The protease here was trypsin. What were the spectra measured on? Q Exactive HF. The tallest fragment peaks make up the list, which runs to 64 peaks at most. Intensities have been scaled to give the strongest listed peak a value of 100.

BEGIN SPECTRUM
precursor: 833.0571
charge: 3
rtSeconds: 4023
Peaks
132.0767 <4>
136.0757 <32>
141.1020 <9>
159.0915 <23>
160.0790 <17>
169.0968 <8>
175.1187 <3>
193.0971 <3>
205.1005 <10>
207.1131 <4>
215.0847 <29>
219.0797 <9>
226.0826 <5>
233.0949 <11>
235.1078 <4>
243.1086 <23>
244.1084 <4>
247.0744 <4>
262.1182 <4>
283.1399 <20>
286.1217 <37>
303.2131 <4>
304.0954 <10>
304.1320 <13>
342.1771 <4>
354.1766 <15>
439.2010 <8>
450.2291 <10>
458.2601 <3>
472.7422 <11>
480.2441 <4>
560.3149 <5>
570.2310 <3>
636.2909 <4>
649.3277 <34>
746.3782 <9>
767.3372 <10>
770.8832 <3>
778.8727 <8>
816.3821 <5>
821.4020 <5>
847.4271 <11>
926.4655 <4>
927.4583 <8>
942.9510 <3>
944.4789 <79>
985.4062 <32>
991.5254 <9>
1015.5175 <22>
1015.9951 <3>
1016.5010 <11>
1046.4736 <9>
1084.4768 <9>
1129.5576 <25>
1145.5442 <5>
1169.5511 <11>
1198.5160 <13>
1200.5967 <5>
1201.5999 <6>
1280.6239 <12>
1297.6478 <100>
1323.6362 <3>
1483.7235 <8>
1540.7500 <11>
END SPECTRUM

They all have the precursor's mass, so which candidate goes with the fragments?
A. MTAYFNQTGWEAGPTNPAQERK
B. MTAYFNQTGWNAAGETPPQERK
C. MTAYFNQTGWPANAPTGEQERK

C, MTAYFNQTGWPANAPTGEQERK.

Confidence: 0.99
Labelled peaks:
  136.0757 immonium Y
  141.1020 internal-PA-CO
  159.0915 immonium W
  169.0968 internal-PA
  205.1005 a2
  207.1131 internal-AY-CO
  215.0847 b2-H2O
  233.0949 b2
  235.1078 internal-AY
  243.1086 internal-NQ
  244.1084 internal-GW
  262.1182 internal-FN
  283.1399 internal-PAN
  286.1217 b3-H2O
  303.2131 y2
  304.1320 b3
  354.1766 internal-PANA
  472.7422 y8 2+
  560.3149 y4
  649.3277 y12 2+
  746.3782 y6
  770.8832 y14 2+
  821.4020 y15 2+
  847.4271 y7
  926.4655 y8-H2O
  927.4583 y8-NH3
  944.4789 y8
  1015.5175 y9
  1015.9951 y18 2+
  1129.5576 y10
  1200.5967 y11
  1201.5999 y11 isotope
  1280.6239 y12-NH3
  1297.6478 y12
  1483.7235 y13
  1540.7500 y14